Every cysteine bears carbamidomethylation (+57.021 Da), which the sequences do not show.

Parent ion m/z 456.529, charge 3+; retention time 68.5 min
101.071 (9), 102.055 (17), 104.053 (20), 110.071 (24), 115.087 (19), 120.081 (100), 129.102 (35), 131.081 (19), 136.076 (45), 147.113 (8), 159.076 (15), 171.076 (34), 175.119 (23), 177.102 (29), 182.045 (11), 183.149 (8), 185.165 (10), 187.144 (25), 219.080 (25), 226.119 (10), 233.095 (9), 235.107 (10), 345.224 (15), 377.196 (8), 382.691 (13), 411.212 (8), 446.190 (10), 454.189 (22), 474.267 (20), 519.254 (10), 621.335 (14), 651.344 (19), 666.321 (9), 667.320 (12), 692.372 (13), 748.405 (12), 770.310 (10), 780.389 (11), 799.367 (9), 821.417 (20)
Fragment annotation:
| m/z | ion |
|---|---|
| 175.119 | y1 |
| 770.310 | y6 |
| 454.189 | y7²⁺ |
| 219.080 | a2 |
| 104.053 | imm M |
| 110.071 | imm H |
| 120.081 | imm F |
ID: DMTIHDFDM[Oxidation]AR
Certainty: favoured
Competing matches: DM[Oxidation]TIHDFDMAR, outside chance
Precursor neutral mass: 1366.565 Da
Probable second peptide in the scan: HLVHEVTSPQAFEGLR, 4+, precursor 455.74. Ions: y3 345.224, y4 474.267, y5 621.335, y6 692.372

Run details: The enzyme used for digestion was trypsin. Fragment spectra were generated by HCD and measured on Orbitrap Exploris 480.